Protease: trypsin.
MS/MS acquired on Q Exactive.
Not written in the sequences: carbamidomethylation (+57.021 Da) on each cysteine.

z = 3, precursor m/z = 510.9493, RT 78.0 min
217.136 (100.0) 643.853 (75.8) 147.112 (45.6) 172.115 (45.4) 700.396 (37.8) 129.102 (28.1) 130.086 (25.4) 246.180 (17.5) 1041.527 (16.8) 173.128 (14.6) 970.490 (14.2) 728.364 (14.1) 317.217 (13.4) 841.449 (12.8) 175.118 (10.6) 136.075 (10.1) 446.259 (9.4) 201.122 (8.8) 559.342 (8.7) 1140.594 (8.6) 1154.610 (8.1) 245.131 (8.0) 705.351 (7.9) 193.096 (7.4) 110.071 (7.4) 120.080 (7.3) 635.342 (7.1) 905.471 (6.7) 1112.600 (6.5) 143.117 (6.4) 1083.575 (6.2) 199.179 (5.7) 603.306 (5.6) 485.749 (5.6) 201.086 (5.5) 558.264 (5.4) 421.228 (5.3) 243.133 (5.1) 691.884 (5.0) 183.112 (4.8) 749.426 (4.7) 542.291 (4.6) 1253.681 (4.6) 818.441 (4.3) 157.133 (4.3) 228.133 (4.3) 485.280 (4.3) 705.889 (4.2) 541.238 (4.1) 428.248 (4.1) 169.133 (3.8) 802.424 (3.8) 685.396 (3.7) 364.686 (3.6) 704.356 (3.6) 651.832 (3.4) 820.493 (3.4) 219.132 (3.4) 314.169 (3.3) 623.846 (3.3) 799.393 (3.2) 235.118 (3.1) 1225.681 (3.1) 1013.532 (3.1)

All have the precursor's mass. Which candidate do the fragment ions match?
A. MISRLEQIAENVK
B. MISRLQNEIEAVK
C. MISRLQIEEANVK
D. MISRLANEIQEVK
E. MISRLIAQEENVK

B. Matched b and y ions per candidate: 5 for A, 9 for B, 6 for C, 5 for D and 5 for E.

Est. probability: 99%
Annotation: 217.136 a2; 643.853 y11++; 147.112 y1; 700.396 y12++; 129.102 y1-H2O; 130.086 y1-NH3; 246.180 y2; 173.128 int(IS-CO); 317.217 y3; 446.259 y4; 201.122 int(IS); 559.342 y5; 245.131 b2; 635.342 y11-NH3++; 201.086 int(EA); 243.133 int(EI); 691.884 y12-NH3++; 183.112 int(IS-H2O); 485.280 int(SRLQ); 428.248 y4-H2O; 802.424 y7; 314.169 int(IEA)